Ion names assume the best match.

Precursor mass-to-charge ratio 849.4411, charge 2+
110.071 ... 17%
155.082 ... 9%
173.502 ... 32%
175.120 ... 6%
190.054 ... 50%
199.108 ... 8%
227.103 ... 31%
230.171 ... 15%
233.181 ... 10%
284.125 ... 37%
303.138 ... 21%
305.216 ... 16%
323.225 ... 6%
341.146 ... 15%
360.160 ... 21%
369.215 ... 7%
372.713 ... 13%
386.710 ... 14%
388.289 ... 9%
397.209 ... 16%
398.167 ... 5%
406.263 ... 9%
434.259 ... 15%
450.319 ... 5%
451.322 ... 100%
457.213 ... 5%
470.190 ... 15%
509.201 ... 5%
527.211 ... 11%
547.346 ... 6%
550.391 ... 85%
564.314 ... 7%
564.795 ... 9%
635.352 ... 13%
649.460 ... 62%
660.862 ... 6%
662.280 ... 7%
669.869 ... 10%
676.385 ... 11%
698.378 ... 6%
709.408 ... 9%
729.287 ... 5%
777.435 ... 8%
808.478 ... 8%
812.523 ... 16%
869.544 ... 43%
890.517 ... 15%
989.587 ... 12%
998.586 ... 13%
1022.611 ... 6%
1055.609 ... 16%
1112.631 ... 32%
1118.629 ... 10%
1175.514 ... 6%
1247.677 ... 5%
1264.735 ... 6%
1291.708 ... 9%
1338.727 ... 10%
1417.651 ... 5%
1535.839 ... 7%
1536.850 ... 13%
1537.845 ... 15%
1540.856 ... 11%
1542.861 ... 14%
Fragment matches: 451.322 = y1 +K(+304.21), 550.391 = y2 +V, 649.460 = y3 +V, 812.523 = y4 +Y, 869.544 = y5 +G, 998.586 = y6 +E, 1055.609 = y7 +G, 1112.631 = y8 +G, 1338.727 = y10 +PE, 669.869 = y10²⁺, 698.378 = y11²⁺ +G, 190.054 = b1 +(+42.01)-M(+15.99), 303.138 = b2 +L, 360.160 = b3 +G, 457.213 = b4 +P, 660.862 = y10-H2O²⁺, 155.082 = int GP, 199.108 = int PE-CO, 227.103 = int PE, 284.125 = int GPE, 341.146 = int GPEG, 397.209 = int LGPE, 470.190 = int PEGGE, 527.211 = int PEGGEG, 305.216 = cleaved tag
Peptide call: (+42.01)-M(+15.99)LGPEGGEGYVVK(+304.21)
Certainty: 99%
Elemental formula: C69[13C]7H121N15[15N]2O24S | Precursor error: +0.6 ppm | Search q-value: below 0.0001 | Source protein: Heterogeneous nuclear ribonucleoprotein F (Hnrnpf, Q9Z2X1) | Taxon: Mus musculus | Measured neutral mass: 1696.868 Da | Order not fixed by the main ion series: none
Probably mixed in: (+304.21)-EIETLVEEK(+304.21), charge 2, m/z 849.49; its peaks: 547.346 = b2, 676.385 = b3, 709.408 = y3, 777.435 = b4, 808.478 = y4, 890.517 = b5, 989.587 = b6, 1022.611 = y6, 1118.629 = b7, 1247.677 = b8, 1264.735 = y8

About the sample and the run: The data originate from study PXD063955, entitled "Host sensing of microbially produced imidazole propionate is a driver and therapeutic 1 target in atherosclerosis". Species: Mus musculus. The digest was prepared with trypsin. Data were collected with HCD fragmentation on Orbitrap Fusion.